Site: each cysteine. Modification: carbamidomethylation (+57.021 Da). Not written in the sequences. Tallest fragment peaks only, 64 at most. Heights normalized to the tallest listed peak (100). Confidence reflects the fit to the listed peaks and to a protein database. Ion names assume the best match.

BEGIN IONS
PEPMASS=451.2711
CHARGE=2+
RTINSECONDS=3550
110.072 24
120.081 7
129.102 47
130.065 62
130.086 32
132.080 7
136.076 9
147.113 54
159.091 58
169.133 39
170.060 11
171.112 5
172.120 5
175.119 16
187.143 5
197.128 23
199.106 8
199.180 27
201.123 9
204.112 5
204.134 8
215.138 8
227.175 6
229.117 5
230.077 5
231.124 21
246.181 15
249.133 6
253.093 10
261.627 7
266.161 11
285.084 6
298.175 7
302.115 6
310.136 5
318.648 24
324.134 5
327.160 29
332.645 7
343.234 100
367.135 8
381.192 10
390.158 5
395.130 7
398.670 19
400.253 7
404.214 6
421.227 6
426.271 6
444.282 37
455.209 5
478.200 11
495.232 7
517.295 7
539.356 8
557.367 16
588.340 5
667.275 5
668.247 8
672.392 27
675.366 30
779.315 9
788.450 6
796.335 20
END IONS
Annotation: 147.113 = y1, 204.134 = y2, 404.214 = y4, 517.295 = y5, 588.340 = y6, 675.366 = y7, 788.450 = y8, 227.175 = b2, 129.102 = y1-H2O, 130.086 = y1-NH3, 199.180 = a2
Ranked matches: {"ILSALAEGK": "99%"}
Modified residues: none
Molecular formula: C40H72N10O13
Monoisotopic mass: 900.5280 Da
Intensity explained: 22%
Bond coverage: 7 of 8
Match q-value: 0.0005
From protein: ATP-binding cassette sub-family C member 3 (Abcc3, B2RX12)
Location: 156-164
Neutral mass: 900.528 Da

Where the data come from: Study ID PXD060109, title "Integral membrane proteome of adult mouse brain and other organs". The specimen is from Mus musculus. Sample details: genotype: wild type; material: lung; extract: integral membrane fraction (carbonate-extracted); time: adult. Protease: trypsin.